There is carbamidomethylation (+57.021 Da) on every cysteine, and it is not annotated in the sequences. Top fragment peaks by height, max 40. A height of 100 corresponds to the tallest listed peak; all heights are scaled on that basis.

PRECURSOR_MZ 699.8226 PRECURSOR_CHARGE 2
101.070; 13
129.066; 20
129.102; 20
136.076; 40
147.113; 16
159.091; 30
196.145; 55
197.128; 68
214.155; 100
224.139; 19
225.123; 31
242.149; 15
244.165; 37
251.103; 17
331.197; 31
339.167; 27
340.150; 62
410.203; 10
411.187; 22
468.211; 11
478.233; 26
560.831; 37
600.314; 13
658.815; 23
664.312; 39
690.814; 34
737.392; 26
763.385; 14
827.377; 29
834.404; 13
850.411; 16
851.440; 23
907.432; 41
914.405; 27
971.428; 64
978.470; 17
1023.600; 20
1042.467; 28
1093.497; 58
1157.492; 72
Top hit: QIDAGSYWM[Oxidation]SPK [99%]
Modified residues: oxidation on M9; Calculated mass: 1397.6286 Da; Bonds covered: 10 of 11; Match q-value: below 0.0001; Protein: Peptidase S59 domain-containing protein (SMACR_03414, A0A8S8ZGR2); Measured neutral mass: 1397.631 Da; Stretches of unproven order: Q1-I2
Fragment assignments: 101.070: a1 | 129.066: AG internal | 129.102: y1-H2O | 136.076: Y immonium | 147.113: y1 | 159.091: W immonium | 214.155: a2 | 224.139: b2-H2O | 225.123: b2-NH3 | 242.149: b2 | 244.165: y2 | 251.103: SY internal | 331.197: y3 | 339.167: b3-H2O | 340.150: b3-NH3 | 410.203: b4-H2O | 411.187: b4-NH3 | 468.211: b5-NH3 | 478.233: y4 | 600.314: y5-CH4SO | 664.312: y5 | 690.814: prec-H2O++ | 827.377: y6 | 850.411: y7-CH4SO | 907.432: y8-CH4SO | 914.405: y7 | 971.428: y8 | 978.470: y9-CH4SO | 1042.467: y9 | 1093.497: y10-CH4SO | 1157.492: y10

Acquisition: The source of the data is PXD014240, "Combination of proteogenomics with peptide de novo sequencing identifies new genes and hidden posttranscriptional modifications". Taxonomy: Sordaria macrospora. Recorded for this sample: strain: R19027 (wild type); genotype: wild type; genome: PRJNA391581; material: mycelium; time: 7 days; medium: BMM liquid medium; method: trypsin digestion, pH 8. The digest was prepared with trypsin.